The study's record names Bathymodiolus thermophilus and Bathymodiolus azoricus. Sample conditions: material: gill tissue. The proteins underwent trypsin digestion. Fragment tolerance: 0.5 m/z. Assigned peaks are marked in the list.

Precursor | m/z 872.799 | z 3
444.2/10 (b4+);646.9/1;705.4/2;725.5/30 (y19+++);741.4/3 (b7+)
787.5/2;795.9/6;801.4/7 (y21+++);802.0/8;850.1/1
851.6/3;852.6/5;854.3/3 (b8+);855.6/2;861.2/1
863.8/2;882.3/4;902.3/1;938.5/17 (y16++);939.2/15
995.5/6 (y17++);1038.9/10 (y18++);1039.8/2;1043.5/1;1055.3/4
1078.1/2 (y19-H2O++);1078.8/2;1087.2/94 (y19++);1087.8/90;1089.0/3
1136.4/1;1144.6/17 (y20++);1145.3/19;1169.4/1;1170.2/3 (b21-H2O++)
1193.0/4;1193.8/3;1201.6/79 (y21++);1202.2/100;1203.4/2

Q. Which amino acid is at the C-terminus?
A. Lysine [K].

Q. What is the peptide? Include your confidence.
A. {"TINDPSILPM(ox)LIFDKDQGWGVLK": "almost certain, 99%"}

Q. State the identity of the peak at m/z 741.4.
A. The identity of the m/z 741.4 peak is b7+: the first 7 residues (TINDPSI), charge 1+.

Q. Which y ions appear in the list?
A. y16, y17, y18, y19, y20 and y21.

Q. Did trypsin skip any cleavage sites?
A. Yes, 1: after K15.

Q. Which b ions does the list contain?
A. b4, b7 and b8.